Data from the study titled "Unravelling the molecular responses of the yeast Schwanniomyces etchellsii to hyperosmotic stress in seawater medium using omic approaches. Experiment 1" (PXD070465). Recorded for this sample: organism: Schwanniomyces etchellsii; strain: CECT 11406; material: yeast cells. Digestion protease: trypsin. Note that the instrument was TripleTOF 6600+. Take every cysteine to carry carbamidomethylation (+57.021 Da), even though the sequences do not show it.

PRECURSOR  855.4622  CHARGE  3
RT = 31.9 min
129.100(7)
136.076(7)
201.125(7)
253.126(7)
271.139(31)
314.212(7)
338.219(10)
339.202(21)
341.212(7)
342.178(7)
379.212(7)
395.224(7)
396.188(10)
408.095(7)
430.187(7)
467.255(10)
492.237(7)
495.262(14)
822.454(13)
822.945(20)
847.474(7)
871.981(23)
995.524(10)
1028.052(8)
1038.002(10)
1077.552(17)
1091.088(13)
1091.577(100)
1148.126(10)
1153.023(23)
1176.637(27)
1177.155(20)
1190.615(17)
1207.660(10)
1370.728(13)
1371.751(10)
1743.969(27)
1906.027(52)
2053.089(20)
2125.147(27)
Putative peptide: VNGLGAFYVSQSFARPLIQNNLR, high
Modifications: none; Formula: C116H182N34O32; Mass error: -0.5 ppm; Bonds covered: 7 of 22; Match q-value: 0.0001
Ion assignments: y16 1906.027; b3 271.139; y15(2+) 871.981; y17 2053.089; b6-17 495.262; y14(2+) 822.454; y19(2+) 1091.088; Y immonium 136.076; b3-18 253.126; NNL internal 342.178; y6(2+) 379.212